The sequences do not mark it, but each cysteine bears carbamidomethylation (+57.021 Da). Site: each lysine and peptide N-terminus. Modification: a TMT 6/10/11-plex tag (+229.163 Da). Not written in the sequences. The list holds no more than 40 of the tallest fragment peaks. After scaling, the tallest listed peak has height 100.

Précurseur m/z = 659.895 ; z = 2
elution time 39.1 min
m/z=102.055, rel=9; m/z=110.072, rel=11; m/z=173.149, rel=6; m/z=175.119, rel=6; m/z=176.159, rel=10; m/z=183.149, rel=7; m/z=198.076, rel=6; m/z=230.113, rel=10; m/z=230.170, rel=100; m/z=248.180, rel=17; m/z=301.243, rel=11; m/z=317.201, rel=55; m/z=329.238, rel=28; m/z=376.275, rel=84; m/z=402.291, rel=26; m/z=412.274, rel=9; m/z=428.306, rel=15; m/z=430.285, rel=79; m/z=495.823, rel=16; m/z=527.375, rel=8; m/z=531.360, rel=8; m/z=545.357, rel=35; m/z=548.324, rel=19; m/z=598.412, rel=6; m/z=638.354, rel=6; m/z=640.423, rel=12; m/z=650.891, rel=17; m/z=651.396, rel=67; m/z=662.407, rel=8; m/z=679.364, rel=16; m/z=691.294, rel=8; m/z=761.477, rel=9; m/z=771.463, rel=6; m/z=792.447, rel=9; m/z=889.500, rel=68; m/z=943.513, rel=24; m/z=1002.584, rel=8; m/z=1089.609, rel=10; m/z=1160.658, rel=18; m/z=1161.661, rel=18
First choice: SLPLMGDK
Reliability: very strong, 99%
Molecular formula: C53[13C]8H105N11[15N]2O16S
Calculated monoisotopic mass: 1317.7732 Da
Intensity explained: 60%
Source protein: Gamma-glutamyl phosphate reductase (proA, A0ABX6NCR7)
Species: Oceanidesulfovibrio marinus
Residues the ladder does not order: G6-D7
Explained peaks:
cleaved tag	230.170
b1	317.201
y1	376.275
a2	402.291
b2-H2O	412.274
b2	430.285
y3	548.324
b4	640.423
parent-H2O++	650.891
y4	679.364
b5	771.463
y5	792.447
y6	889.500
b7	943.513
y7	1002.584

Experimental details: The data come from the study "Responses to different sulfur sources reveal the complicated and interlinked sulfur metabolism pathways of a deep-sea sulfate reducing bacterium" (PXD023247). Sample from Oceanidesulfovibrio marinus. Cleaved with trypsin. Fragmentation by HCD; spectra measured on Q Exactive Plus.